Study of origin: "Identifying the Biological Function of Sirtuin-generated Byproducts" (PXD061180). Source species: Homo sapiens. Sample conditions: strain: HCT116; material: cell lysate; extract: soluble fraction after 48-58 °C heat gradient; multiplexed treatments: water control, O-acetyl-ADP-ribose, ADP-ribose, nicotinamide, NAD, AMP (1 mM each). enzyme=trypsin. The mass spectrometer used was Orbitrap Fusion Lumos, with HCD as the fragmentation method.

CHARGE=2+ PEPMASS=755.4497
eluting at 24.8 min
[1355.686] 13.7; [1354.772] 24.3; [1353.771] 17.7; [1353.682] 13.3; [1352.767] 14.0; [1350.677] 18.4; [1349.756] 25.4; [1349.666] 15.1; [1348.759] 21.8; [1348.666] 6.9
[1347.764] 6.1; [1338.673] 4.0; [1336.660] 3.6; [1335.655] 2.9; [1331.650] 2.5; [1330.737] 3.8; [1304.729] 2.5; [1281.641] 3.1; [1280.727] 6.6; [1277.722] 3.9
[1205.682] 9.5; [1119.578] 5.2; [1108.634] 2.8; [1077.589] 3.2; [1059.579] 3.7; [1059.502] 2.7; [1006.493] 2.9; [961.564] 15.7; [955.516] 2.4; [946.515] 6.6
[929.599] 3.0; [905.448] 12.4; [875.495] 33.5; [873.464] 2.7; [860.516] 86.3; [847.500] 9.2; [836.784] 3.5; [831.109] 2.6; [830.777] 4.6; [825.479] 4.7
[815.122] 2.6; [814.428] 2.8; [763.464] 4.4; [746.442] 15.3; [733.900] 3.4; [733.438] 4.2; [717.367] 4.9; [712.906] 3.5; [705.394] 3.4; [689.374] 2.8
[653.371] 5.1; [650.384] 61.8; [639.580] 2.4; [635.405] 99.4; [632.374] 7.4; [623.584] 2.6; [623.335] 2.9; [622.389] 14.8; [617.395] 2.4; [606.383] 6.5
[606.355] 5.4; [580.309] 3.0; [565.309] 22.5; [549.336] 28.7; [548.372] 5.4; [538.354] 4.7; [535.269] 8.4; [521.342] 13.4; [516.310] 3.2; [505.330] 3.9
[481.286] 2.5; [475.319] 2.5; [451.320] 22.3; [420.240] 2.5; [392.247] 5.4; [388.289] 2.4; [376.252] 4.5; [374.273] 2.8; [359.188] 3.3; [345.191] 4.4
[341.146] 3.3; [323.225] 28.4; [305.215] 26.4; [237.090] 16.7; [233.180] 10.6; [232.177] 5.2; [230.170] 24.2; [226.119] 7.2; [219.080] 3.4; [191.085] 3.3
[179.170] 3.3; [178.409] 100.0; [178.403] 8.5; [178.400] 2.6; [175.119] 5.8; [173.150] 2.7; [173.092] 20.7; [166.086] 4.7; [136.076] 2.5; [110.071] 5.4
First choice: [TMTpro]-PFTPQPSK[TMTpro] (confidence 99%)
Molecular formula: C58[13C]14H114N12[15N]4O18 | Theoretical neutral mass: 1508.8848 Da | Share of listed intensity explained: 41% | Backbone bonds with an ion: 7 of 7 | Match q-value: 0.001 | From protein: Apoptosis-stimulating of p53 protein 2 (TP53BP2, Q13625) | Position in protein: 584-591 | Observed mass: 1508.885 Da | Order not shown by the fragments: none
Identified fragments:
451.320: y1
538.354: y2
635.405: y3
763.464: y4
860.516: y5
961.564: y6
481.286: y6++
1108.634: y7
549.336: b2
650.384: b3
875.495: b5
1059.579: b7
617.395: y3-H2O
632.374: b3-H2O
955.516: b6-NH3
374.273: a1
521.342: a2
622.389: a3
847.500: a5
746.442: p-H2O++
305.215: whole tag